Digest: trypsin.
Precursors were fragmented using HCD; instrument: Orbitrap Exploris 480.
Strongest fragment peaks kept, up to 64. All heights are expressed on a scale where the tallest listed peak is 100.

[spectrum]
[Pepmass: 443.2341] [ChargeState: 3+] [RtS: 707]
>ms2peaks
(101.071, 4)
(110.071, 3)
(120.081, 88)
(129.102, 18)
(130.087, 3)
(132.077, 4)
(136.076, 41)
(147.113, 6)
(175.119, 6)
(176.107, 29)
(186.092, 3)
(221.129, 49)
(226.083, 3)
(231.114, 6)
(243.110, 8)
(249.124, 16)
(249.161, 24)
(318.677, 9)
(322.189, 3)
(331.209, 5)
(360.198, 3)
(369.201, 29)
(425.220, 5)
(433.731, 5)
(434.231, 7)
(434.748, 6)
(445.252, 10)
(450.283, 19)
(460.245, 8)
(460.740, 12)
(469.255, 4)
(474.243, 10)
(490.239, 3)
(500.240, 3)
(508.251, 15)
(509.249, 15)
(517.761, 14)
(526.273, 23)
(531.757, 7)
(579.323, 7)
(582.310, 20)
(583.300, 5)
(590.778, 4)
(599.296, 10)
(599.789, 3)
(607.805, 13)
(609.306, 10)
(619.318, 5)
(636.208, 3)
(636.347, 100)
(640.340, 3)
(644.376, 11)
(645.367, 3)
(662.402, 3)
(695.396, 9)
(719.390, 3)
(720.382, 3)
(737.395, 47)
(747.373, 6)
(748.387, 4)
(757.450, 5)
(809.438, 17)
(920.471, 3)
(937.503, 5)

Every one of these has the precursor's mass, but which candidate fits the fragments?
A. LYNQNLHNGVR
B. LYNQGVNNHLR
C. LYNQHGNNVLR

Candidate A.

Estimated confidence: secure
Annotated peaks: 175.119 (y1), 331.209 (y3), 445.252 (y4), 582.310 (y5), 695.396 (y6), 809.438 (y7), 937.503 (y8), 469.255 (y8++), 526.273 (y9++), 607.805 (y10++), 920.471 (y8-NH3), 460.740 (y8-NH3++), 517.761 (y9-NH3++), 599.296 (y10-NH3++), 490.239 (b8-H2O++), 249.161 (a2), 101.071 (imm Q), 110.071 (imm H), 136.076 (imm Y)
Likely interfering peptide: FTGEFRK/2 at m/z 442.74, with 147.113 (y1), 249.124 (b2), 450.283 (y3), 579.323 (y4), 636.347 (y5), 737.395 (y6)